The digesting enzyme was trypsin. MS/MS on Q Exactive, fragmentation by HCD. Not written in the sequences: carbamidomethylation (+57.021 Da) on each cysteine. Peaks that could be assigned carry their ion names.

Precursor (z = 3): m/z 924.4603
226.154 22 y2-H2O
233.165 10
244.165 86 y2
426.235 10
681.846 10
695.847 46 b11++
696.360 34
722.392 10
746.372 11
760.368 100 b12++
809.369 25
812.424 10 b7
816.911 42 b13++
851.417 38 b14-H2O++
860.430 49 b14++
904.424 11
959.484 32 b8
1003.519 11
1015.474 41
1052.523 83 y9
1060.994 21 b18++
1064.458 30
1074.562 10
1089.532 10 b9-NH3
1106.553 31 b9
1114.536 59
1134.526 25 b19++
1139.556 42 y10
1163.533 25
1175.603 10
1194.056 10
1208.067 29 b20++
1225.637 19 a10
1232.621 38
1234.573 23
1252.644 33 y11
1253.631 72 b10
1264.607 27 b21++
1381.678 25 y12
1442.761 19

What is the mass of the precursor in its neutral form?
2770.359 Da, from (m/z − 1.00728) × 3.

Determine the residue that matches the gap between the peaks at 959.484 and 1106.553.
The distance between the peaks is 147.069, which fits the residue mass of phenylalanine (F), 147.068.

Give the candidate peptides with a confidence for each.
- IGRDQELFFFHELSPGSCFFLPK: secure